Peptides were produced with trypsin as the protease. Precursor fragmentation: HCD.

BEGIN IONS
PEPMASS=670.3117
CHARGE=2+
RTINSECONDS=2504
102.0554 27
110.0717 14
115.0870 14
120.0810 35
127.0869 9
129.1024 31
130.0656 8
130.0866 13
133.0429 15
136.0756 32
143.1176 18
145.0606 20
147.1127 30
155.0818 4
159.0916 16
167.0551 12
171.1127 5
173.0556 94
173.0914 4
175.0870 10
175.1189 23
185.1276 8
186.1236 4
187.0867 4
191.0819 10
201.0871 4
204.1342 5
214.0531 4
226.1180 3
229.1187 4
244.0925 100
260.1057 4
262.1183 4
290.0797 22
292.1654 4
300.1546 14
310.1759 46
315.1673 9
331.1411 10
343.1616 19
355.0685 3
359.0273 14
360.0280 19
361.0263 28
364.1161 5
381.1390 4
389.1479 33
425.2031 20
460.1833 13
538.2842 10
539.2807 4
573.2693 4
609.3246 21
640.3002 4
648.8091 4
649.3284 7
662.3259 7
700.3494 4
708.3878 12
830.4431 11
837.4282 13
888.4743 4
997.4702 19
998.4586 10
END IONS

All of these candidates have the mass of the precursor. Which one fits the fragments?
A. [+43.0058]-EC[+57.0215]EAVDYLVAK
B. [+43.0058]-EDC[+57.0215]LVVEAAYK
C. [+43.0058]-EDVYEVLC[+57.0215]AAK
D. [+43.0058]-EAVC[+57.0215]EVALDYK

Which one? D, [+43.0058]-EAVC[+57.0215]EVALDYK. Compare the matched b and y ions: 3 for A, 3 for B, 2 for C and 11 for D.

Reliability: high
Assignments: 102.0554 = E immonium, 129.1024 = y1-H2O, 130.0866 = y1-NH3, 133.0429 = C(cam) immonium, 136.0756 = Y immonium, 143.1176 = internal AV-CO, 145.0606 = a1, 147.1127 = y1, 171.1127 = internal AV, 173.0556 = b1, 185.1276 = internal AL, 229.1187 = internal EV, 244.0925 = b2, 260.1057 = internal VC[+57.0215], 290.0797 = internal C[+57.0215]E, 292.1654 = y2-H2O, 300.1546 = internal EVA, 310.1759 = y2, 315.1673 = a3, 331.1411 = internal AVC[+57.0215], 343.1616 = b3, 389.1479 = internal VC[+57.0215]E, 425.2031 = y3, 460.1833 = internal AVC[+57.0215]E, 538.2842 = y4, 609.3246 = y5, 708.3878 = y6, 837.4282 = y7, 997.4702 = y8